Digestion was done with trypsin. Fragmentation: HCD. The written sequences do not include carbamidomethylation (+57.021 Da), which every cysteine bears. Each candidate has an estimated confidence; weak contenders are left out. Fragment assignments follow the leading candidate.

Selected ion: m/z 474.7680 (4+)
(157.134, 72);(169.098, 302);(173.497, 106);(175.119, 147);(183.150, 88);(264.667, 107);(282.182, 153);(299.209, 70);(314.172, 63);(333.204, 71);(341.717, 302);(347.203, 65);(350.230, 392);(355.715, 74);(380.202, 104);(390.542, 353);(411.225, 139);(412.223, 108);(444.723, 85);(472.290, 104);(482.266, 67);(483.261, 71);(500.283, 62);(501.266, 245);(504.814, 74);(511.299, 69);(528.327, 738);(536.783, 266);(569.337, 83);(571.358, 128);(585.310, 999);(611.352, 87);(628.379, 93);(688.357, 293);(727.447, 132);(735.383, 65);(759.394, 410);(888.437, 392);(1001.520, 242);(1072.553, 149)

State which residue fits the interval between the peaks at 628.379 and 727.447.
gap=99.068; residue=valine (V); residue mass=99.068

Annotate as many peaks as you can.
169.098 → internal PA
175.119 → y1
264.667 → y4 2+
282.182 → b3-NH3
299.209 → b3
314.172 → internal ALE
355.715 → b7-NH3 2+
380.202 → y6 2+
390.542 → y10 3+
411.225 → internal PALE
444.723 → y7 2+
482.266 → internal PALEA
501.266 → y8 2+
504.814 → b10 2+
511.299 → y4-NH3
528.327 → y4
536.783 → y9 2+
569.337 → b11 2+
585.310 → y10 2+
611.352 → b6-NH3
628.379 → b6
688.357 → y5
727.447 → b7
735.383 → y13 2+
759.394 → y6
888.437 → y7
1001.520 → y8
1072.553 → y9

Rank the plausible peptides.
KVAKSNVPALEACPQKR - very strong, 99%

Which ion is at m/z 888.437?
m/z 888.437 is assigned as y7, that is, the last 7 residues (EACPQKR), charge 1+.

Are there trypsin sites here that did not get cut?
3 in total, after K1, K4 and K16.

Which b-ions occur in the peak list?
b3, b6, b7, b10 and b11.

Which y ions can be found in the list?
y1, y4, y5, y6, y7, y8, y9, y10 and y13.